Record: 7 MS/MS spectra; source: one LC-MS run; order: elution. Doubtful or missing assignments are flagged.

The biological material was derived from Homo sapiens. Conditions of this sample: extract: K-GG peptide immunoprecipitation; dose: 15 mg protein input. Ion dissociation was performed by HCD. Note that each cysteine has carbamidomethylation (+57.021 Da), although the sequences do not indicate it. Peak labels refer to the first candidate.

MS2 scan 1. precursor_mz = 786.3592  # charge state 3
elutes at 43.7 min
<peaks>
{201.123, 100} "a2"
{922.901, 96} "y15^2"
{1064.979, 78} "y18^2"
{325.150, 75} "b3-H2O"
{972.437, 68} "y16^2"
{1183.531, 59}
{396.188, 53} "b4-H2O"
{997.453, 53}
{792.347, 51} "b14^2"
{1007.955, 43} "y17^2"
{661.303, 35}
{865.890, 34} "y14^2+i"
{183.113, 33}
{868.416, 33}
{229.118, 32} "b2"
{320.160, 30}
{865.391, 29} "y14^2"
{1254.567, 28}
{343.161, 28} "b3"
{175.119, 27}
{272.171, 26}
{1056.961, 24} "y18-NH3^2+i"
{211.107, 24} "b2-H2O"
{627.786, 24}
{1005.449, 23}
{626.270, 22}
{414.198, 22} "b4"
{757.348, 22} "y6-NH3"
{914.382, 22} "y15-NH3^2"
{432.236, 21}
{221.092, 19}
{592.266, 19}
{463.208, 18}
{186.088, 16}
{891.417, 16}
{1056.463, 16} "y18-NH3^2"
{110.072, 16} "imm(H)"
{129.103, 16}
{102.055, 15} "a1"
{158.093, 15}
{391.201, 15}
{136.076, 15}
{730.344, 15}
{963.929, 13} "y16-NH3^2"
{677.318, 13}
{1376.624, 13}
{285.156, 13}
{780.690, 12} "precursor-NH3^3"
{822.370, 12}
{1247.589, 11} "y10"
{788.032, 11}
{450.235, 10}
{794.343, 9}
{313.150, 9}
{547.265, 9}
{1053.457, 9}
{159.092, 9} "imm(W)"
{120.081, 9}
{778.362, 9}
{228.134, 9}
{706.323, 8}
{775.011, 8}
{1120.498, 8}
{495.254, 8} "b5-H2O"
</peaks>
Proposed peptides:
1. EVNAVDSEHEKN(+0.98)VMNDAWRL (confidence 0.70)
2. EVNAVDSEHEKNVMN(+0.98)DAWRL (confidence 0.20)
From protein: Insulin-degrading enzyme (IDE, P14735)
Species: Homo sapiens

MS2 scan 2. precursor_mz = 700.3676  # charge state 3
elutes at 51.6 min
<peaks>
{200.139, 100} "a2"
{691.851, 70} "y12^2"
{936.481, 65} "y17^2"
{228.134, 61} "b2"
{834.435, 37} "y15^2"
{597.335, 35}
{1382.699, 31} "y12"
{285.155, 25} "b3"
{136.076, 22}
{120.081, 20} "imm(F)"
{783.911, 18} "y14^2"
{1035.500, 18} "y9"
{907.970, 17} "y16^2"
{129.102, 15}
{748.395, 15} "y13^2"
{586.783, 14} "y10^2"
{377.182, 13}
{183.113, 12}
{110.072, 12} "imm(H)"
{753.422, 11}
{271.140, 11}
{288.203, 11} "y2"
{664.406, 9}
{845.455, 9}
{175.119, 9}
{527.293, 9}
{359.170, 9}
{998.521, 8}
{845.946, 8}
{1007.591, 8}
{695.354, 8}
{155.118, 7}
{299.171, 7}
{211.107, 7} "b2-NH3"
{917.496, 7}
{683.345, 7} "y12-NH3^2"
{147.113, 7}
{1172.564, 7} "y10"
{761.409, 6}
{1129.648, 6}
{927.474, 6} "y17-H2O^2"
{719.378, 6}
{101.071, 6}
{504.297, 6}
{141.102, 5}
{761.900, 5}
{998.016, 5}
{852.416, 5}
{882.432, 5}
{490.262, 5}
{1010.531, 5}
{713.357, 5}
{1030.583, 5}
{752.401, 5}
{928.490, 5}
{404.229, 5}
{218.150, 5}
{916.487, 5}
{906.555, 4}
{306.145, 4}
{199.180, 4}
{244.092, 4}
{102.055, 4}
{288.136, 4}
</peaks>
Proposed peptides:
1. NLGFTAIPLHGQMSQ(+0.98)SKRL (confidence 0.45)
2. NLGFTAIPLHGQ(+0.98)MSQSKRL (confidence 0.45)
From protein: Probable ATP-dependent RNA helicase DDX47 (DDX47, Q9H0S4)
Species: Homo sapiens

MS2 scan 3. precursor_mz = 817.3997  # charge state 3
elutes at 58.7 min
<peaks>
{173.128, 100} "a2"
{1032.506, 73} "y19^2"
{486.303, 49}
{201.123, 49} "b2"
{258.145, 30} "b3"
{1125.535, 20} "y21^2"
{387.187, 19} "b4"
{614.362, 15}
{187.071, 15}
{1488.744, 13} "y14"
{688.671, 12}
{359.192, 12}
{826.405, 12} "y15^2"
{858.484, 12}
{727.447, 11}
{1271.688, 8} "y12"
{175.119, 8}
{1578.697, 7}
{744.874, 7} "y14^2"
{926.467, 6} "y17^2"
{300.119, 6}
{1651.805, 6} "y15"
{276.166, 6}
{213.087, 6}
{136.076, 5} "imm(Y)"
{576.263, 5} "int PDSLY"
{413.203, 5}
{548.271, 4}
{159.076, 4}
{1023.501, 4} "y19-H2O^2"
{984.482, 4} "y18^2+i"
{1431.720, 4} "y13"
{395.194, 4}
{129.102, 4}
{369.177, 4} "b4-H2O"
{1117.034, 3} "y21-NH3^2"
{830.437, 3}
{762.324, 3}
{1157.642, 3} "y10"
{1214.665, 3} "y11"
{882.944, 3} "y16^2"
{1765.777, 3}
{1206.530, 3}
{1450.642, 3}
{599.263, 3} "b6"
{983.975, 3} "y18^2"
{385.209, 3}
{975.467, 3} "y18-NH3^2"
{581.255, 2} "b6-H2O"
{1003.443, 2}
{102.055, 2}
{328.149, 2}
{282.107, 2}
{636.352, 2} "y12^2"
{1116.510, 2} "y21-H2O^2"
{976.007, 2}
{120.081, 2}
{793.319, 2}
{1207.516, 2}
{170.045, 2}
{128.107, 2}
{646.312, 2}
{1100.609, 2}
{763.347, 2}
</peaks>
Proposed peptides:
1. SIGEPDSLYGCGGGKMLQ(+0.98)PITRL (confidence 0.85)
2. something else (confidence 0.15)
Theoretical neutral mass: 2449.1981 Da
From protein: Serine-protein kinase ATM (ATM, Q13315)
Species: Homo sapiens
Order not shown by the fragments: S1-I2, G14-L23

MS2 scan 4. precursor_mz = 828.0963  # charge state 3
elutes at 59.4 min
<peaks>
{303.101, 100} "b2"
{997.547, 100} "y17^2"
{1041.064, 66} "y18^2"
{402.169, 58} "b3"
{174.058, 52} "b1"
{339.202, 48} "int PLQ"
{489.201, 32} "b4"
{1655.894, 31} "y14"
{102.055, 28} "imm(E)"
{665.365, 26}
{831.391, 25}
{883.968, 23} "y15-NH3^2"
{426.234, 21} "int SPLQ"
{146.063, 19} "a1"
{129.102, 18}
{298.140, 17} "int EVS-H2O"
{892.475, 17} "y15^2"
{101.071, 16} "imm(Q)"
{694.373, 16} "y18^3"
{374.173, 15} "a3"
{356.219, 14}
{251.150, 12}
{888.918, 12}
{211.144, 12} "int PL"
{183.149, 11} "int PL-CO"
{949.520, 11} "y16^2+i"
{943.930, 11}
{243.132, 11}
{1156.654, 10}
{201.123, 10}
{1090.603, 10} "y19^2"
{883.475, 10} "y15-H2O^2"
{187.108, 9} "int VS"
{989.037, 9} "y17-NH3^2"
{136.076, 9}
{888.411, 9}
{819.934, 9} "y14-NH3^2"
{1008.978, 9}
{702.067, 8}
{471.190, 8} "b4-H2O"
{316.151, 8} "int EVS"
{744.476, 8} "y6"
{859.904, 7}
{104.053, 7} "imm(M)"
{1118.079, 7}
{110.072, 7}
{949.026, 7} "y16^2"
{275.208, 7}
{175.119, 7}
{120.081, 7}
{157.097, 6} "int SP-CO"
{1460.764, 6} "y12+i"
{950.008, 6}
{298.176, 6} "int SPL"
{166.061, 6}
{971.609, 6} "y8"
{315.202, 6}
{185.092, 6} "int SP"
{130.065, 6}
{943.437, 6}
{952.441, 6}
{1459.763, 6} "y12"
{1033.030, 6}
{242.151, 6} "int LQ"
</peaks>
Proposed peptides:
1. (+42.01)-MEVSPLQPVNENMQVNKIKKN (confidence 0.99)
Theoretical neutral mass: 2481.2720 Da
From protein: DNA topoisomerase 2-alpha (TOP2A, P11388)
Species: Homo sapiens
Order not shown by the fragments: P8-V9, N10-M13, Q14-V15, N16-N21

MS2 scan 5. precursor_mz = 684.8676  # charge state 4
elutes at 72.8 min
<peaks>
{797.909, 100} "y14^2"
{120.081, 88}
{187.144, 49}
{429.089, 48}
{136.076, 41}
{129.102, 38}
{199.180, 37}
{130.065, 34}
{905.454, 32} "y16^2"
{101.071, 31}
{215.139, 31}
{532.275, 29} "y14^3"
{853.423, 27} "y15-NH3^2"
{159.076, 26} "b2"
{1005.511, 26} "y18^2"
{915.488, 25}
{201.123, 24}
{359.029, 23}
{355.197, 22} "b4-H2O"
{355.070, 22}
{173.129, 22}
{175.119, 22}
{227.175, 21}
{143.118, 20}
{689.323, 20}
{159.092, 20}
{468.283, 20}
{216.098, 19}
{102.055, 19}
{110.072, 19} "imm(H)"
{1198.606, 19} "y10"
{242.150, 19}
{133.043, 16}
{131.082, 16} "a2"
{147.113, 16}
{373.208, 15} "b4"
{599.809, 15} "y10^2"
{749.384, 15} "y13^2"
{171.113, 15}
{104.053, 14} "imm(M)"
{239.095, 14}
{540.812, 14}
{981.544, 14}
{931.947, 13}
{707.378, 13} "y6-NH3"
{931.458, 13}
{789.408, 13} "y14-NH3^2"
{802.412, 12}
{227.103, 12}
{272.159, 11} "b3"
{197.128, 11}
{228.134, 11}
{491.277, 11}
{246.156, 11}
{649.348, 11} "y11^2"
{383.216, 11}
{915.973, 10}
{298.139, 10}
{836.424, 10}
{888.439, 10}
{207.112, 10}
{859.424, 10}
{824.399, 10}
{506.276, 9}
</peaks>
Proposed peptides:
1. SALTILQSLSQPEAVSMKQN(+0.98)LHARI (confidence 0.50)
2. SALTILQSLSQPEAVSMKQ(+0.98)NLHARI (confidence 0.35)
From protein: DNA helicase MCM9 (MCM9, Q9NXL9)
Species: Homo sapiens

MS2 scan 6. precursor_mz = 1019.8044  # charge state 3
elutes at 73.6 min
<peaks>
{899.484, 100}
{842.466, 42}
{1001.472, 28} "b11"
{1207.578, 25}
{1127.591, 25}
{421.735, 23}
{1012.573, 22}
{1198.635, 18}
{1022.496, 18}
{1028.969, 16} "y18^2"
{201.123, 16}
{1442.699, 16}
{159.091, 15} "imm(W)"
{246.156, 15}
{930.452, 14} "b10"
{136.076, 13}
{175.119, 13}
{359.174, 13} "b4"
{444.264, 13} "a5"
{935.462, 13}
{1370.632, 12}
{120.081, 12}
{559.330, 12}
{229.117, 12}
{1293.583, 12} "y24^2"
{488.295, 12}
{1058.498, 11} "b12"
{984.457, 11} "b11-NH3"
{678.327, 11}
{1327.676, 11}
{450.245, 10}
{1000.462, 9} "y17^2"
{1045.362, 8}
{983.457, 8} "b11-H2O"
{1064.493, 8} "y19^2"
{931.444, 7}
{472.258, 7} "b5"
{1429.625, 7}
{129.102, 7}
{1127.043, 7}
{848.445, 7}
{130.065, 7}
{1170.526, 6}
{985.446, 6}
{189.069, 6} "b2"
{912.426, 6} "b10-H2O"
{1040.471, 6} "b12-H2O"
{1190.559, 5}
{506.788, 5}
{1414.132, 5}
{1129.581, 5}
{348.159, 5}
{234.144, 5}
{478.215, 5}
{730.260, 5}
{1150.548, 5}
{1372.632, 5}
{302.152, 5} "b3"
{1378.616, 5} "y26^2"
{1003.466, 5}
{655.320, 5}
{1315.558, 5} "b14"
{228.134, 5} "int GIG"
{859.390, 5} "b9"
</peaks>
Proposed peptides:
1. MGIGLGSENAAGPCN(+0.98)WDEADIGPWAKARI (confidence 0.85)
2. something else (confidence 0.15)
Theoretical neutral mass: 3056.4120 Da
From protein: Melanoma-associated antigen D2 (MAGED2, Q9UNF1)
Species: Homo sapiens
Order not shown by the fragments: M1-G2, G6-N9, P13-C14, N15-I29

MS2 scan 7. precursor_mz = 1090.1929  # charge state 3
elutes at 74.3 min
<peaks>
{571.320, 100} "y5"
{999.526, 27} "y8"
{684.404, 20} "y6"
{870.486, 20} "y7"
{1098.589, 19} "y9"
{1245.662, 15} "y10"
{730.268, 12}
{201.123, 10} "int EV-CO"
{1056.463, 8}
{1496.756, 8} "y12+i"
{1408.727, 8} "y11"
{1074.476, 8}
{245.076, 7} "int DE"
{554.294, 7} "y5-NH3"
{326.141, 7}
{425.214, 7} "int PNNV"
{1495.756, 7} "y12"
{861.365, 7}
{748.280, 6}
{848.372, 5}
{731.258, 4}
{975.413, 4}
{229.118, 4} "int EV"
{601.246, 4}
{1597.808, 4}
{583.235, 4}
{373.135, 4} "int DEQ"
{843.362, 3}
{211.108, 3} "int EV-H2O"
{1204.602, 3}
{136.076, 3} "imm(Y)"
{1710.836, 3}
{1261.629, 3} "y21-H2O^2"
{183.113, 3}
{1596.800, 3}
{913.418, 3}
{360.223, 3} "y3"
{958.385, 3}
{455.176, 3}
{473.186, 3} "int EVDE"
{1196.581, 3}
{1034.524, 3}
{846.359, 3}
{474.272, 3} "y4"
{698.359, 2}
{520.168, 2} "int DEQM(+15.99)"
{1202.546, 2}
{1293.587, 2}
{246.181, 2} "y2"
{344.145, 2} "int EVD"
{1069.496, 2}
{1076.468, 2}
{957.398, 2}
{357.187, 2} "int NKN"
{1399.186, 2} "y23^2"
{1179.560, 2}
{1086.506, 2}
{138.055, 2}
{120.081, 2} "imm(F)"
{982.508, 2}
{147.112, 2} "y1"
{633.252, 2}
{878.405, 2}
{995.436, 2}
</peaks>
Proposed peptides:
1. KEVDEQM(+15.99)LNVQNKNSSYFVEWIPNNVK (confidence 0.90)
Theoretical neutral mass: 3267.5870 Da
Order not shown by the fragments: K1-D4, E5-S15